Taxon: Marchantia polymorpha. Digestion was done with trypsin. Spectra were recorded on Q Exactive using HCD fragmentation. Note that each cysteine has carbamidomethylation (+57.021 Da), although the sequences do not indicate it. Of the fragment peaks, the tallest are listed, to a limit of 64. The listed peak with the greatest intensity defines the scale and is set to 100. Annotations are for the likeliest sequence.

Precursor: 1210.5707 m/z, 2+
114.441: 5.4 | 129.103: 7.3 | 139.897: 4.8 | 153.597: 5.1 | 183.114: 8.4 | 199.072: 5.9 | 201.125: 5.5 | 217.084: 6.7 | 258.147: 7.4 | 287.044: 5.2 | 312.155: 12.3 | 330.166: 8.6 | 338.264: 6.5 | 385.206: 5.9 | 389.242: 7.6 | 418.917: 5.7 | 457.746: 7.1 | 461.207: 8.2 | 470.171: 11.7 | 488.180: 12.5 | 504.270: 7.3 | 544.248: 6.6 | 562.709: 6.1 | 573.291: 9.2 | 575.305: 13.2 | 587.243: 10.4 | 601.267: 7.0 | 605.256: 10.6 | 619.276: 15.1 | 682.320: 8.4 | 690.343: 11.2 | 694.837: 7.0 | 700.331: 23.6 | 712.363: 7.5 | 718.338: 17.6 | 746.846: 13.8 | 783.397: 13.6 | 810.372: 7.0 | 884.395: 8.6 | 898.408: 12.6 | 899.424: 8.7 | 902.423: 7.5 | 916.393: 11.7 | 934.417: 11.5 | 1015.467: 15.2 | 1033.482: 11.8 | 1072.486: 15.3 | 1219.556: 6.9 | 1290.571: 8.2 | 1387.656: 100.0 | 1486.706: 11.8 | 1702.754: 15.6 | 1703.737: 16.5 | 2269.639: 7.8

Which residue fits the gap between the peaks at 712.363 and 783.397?
gap=71.034; residue=alanine (A); residue mass=71.037

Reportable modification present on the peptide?
No.

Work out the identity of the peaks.
y13 (1387.66) | b7-18 (700.33) | b7 (718.34) | y10 (1072.49) | b10-18 (1015.47) | b6 (619.28) | y7 (783.40) | y5 (575.31) | b3-18 (312.16) | b10 (1033.48) | y14 (1486.71) | b9-18 (916.39) | b9 (934.42) | internal-PAFSSD (605.26) | b3 (330.17) | b2-18 (183.11) | b4 (461.21) | y12 (1290.57) | y3 (389.24) | y6 (712.36) | y2-18 (258.15) | y4 (504.27) | y1-18 (129.10) | b6-18 (601.27) | y11 (1219.56) | internal-SE (217.08) | b5-18 (544.25) | internal-SE-18 (199.07) | b2 (201.13)

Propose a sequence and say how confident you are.
LSEMTGVSEVPAFSSDAHADLEK
How sure: 0.99
Runners-up: none

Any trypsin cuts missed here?
It has none.

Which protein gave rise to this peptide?
Adenylosuccinate lyase (AXG93_2752s1670, A0A176VV32), residues 142 to 164.

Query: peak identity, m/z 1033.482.
The ion b10 accounts for m/z 1033.482: the first 10 residues (LSEMTGVSEV), charge 1+.